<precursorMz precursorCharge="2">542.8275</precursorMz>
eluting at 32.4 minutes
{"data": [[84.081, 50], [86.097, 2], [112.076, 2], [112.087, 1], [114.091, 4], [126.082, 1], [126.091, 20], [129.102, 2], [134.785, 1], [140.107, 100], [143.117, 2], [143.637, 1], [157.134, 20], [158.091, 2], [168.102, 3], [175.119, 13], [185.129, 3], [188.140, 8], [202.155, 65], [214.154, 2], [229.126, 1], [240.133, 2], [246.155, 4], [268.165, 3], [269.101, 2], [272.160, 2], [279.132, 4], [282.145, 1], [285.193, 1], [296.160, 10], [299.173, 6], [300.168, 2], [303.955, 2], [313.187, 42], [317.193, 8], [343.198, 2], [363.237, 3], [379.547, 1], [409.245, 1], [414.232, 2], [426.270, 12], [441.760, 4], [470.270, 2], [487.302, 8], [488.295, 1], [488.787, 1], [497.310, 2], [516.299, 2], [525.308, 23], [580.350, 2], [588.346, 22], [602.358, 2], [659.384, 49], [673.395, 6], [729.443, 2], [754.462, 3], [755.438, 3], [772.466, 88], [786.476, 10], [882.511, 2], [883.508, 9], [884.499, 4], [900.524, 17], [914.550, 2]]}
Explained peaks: y1+ = 175.12, y5+ = 588.35, y6+ = 772.47, y7+ = 900.52, b2+ = 185.13, b3+ = 313.19, b4+ = 497.31, y1-NH3+ = 158.09, y4-H2O++ = 229.13, y6-H2O+ = 754.46, y6-NH3+ = 755.44, y7-H2O+ = 882.51, y7-H2O++ = 441.76, b3-NH3+ = 296.16, a2+ = 157.13, a3+ = 285.19, int LQAT = 414.23, int LQK[Propionyl] = 426.27, imm(L/I) = 86.10, imm(R-NH3) = 112.09
Candidate: ALQK[Propionyl]LQATR
Assignment confidence: fairly high
Theoretical neutral mass: 1083.6400 Da; Backbone bonds with an ion: 4 of 8; Protein match: Protein-glutamine gamma-glutamyltransferase 5 (Tgm5, Q9D7I9); Location: 465-473; Neutral mass: 1083.640 Da; Residues the ladder does not order: A1-L2, L5-T8

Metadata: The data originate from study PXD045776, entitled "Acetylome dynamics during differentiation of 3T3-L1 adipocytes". Species of origin: Mus musculus. Experimental condition: strain: 3T3-L1; material: differentiating adipocyte cells; extract: acetyl-lysine peptide immunoaffinity enrichment. Digestion was done with trypsin. Analysis was carried out on Q Exactive HF.